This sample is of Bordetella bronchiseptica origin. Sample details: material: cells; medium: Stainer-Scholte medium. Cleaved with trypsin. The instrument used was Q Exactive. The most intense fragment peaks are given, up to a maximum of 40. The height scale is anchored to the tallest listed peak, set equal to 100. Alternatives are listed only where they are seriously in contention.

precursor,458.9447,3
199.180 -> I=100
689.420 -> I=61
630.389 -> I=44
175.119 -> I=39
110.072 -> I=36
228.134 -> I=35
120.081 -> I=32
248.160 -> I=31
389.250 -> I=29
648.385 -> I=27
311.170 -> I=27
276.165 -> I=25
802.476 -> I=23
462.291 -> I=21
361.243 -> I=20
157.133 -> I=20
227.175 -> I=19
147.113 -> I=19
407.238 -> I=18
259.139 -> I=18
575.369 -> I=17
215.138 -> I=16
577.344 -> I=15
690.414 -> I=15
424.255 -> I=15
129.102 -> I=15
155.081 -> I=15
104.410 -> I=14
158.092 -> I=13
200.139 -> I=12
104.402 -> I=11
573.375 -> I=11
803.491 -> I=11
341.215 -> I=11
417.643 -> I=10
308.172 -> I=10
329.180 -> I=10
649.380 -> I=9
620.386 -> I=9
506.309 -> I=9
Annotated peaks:
| m/z | ion |
|---|---|
| 175.119 | y1 +R |
| 276.165 | y2 +T |
| 389.250 | y3 +I |
| 573.375 | y5 +LA |
| 630.389 | y6 +G |
| 407.238 | b4 |
| 506.309 | b5 +V |
| 577.344 | b6 +A |
| 648.385 | b7 +A |
| 158.092 | y1-NH3 |
| 259.139 | y2-NH3 |
| 129.102 | a2 |
| 620.386 | a7 |
| 308.172 | internal GIH |
| 110.072 | immonium H |
Potential peptides:
- VGIHVAAPGLAITR (0.99)
Elemental formula: C62H107N19O16; Calculated monoisotopic mass: 1373.8143 Da; Precursor mass error: -1.5 ppm; Bond coverage: 9 of 13; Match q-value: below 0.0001; Species: Bordetella bronchiseptica; Residues whose order the peaks leave open: V1-H4, L10-A11